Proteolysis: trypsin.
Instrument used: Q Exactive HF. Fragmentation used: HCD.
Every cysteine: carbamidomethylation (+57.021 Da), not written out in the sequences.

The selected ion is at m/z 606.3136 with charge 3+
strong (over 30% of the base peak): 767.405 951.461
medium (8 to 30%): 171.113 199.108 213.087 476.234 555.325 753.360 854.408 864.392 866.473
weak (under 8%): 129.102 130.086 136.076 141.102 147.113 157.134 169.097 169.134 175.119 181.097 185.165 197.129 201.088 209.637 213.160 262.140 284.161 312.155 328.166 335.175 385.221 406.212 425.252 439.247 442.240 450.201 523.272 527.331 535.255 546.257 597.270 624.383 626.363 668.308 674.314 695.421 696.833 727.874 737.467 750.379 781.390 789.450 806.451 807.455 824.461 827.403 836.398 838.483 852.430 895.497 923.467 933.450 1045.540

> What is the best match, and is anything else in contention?
RVEGLPDVPTFAEAGMK (0.99)

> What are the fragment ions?
129.10 y1-H2O
130.09 y1-NH3
147.11 y1
169.13 int(VP-CO)
171.11 int(GL)
181.10 int(PT-H2O)
197.13 int(VP)
199.11 int(PT)
201.09 int(AE)
213.09 int(PD)
312.16 int(PDV)
335.18 y3
385.22 b3
406.21 y4
442.24 b4
476.23 y9²⁺
527.33 a5
535.26 y5
546.26 int(PTFAE)
555.33 b5
750.38 b7-NH3
753.36 y7
767.41 b7
781.39 y15²⁺
827.40 b16-NH3²⁺
836.40 y8-H2O
838.48 a8
854.41 y8
866.47 b8
933.45 y9-H2O
951.46 y9
Likely also present: RIINEPTAAALAFGMDK [z=3] - y2 262.14, y4 450.20, y5 597.27, b5 626.36, y6 668.31, b7 824.46, y8 852.43, b8 895.50, y9 923.47